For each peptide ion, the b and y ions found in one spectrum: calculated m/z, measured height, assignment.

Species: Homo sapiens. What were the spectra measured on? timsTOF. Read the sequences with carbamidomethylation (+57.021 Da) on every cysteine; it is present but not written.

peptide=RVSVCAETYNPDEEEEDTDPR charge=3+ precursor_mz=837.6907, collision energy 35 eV
[
272.172,"583" y2
387.199,"516" y3
442.277,"541" b4
452.221,"999" b8++
488.246,"458" y4
495.704,"982" y8++
533.753,"616" b9++
590.774,"816" b10++
602.308,"524" b5
603.273,"233" y5
666.265,"966" y11++
673.345,"483" b6
723.287,"841" y12++
732.316,"425" y6
761.336,"958" b13++
802.388,"633" b7
804.818,"691" y13++
825.857,"624" b14++
861.358,"699" y7
903.435,"866" b8
990.401,"533" y8
1066.499,"366" b9
1119.444,"641" y9
1120.450,"408" b19++
1180.542,"807" b10
1234.471,"166" y10
1331.523,"508" y11
1445.566,"416" y12
1521.664,"433" b13
]

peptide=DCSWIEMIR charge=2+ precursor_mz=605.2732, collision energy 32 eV
[
276.065,"193" b2
288.203,"200" y2
363.097,"210" b3
419.243,"400" y3
548.286,"568" y4
549.176,"300" b4
661.370,"999" y5
847.449,"296" y6
934.482,"610" y7
]

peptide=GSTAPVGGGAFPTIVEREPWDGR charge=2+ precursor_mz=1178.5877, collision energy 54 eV
[
232.140,"485" y2
414.198,"343" b5
570.288,"216" b7
630.299,"999" y5
755.368,"440" b10
902.437,"350" b11
915.443,"604" y7
]

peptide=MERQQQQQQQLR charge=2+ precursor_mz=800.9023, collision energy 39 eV
[
417.191,"999" b3
544.320,"795" y4
672.379,"102" y5
673.309,"560" b5
800.437,"877" y6
801.367,"887" b6
928.496,"938" y7
1056.554,"693" y8
1057.484,"510" b8
1185.543,"438" b9
]

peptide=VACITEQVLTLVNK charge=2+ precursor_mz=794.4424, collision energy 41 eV
[
261.156,"311" y2
331.143,"999" b3
360.224,"272" y3
444.228,"135" b4
473.308,"573" y4
545.275,"256" b5
574.356,"619" y5
674.318,"116" b6
687.440,"457" y6
786.508,"176" y7
802.376,"250" b7
901.445,"33" b8
914.567,"407" y8
1014.529,"138" b9
1043.609,"589" y9
1144.657,"633" y10
1257.741,"418" y11
1417.772,"52" y12
]

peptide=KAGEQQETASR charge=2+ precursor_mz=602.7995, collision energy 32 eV
[
563.278,"999" y5
691.337,"662" y6
771.363,"842" b7
1005.460,"457" y9
1076.497,"470" y10
]